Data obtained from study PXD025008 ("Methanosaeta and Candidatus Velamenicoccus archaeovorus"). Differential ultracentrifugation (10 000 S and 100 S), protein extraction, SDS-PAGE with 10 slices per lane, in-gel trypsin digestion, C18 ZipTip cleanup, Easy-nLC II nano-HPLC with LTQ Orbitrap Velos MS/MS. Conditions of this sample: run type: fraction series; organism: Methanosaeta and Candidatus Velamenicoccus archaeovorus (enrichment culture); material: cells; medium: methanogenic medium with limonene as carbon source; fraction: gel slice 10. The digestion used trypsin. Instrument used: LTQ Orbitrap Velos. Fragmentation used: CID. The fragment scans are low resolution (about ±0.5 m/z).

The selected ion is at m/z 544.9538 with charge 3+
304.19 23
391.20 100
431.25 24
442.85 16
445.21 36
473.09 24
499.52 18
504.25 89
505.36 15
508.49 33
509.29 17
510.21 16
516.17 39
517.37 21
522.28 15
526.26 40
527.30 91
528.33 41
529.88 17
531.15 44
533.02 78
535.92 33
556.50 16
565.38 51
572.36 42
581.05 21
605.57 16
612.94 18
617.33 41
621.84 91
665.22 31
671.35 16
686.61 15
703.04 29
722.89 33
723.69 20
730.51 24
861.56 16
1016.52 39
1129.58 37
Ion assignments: 304.19 [y2] | 391.20 [y3] | 431.25 [y7^2] | 504.25 [y4] | 505.36 [y4 13C] | 522.28 [y9-18^2] | 531.15 [y9^2] | 556.50 [b11-18^2] | 565.38 [b11^2] | 572.36 [b6] | 581.05 [y10^2] | 612.94 [b12-18^2] | 617.33 [y5] | 621.84 [b12^2] | 665.22 [b13^2] | 722.89 [y13^2] | 861.56 [y7] | 1016.52 [b10] | 1129.58 [b11]
ID: STVGQVSLDELLSER - 99%
Modified residues: none; Precursor error: +1.8 ppm; Order taken from the database: S1-T2, V3-Q5, S7-L8, D9-E10, E14-R15